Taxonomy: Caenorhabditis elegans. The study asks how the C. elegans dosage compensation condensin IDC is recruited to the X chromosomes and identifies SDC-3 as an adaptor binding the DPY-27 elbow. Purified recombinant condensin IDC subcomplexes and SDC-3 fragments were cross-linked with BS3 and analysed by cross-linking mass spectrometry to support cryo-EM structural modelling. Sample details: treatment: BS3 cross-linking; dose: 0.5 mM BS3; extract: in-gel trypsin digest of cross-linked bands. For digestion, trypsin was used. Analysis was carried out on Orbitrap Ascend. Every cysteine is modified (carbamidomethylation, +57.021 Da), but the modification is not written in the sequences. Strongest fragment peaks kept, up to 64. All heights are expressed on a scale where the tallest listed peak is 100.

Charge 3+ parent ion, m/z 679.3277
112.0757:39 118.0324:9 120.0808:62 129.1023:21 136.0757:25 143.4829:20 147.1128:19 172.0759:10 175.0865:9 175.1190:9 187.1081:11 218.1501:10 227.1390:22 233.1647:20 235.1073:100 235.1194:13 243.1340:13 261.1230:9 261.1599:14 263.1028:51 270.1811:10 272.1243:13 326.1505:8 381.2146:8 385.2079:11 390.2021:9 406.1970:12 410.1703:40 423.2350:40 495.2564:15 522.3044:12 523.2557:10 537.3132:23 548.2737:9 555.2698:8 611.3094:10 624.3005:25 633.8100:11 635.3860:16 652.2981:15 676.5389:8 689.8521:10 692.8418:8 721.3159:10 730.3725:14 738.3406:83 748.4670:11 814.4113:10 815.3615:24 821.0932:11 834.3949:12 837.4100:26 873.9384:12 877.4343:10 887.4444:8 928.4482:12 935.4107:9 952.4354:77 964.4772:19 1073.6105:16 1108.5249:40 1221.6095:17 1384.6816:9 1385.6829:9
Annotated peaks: 147.1128 [y1 +K] | 218.1501 [y2 +A] | 381.2146 [y3 +Y] | 495.2564 [y4 +N] | 624.3005 [y5 +E] | 738.3406 [y6 +N] | 837.4100 [y7 +V] | 952.4354 [y8 +D] | 1108.5249 [y9 +K(fo)] | 1221.6095 [y10 +L] | 611.3094 [y10(2+)] | 1384.6816 [y11 +Y] | 692.8418 [y11(2+)] | 887.4444 [y14(2+) +FIE] | 263.1028 [b2 +DF] | 410.1703 [b3 +F] | 523.2557 [b4 +I] | 652.2981 [b5 +E] | 815.3615 [b6 +Y] | 928.4482 [b7 +L] | 129.1023 [y1-18] | 721.3159 [y6-17] | 935.4107 [y8-17] | 235.1073 [a2] | 233.1647 [int(FI-28)] | 243.1340 [int(IE)] | 261.1599 [int(FI)] | 270.1811 [int(LK(fo))] | 272.1243 [int(K(fo)D)] | 385.2079 [int(LK(fo)D)] | 390.2021 [int(FIE)] | 406.1970 [int(IEY)] | 548.2737 [int(YLK(fo)D)] | 120.0808 [imm. F] | 136.0757 [imm. Y] | 1385.6829 [y11 isotope]
Plausible peptides:
1. DFFIEYLK(fo)DVNENYAK	probable, 90%
Mods: formylation on K8
Formula: C95H134N20O30
Theoretical neutral mass: 2034.9575 Da
Backbone bonds with an ion: 14 of 15
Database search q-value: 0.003
From protein: Zinc finger protein sdc-3 (sdc-3, P34706)
Protein's organism: Caenorhabditis elegans
Precursor neutral mass: 2034.961 Da
Order taken from the database: D1-F2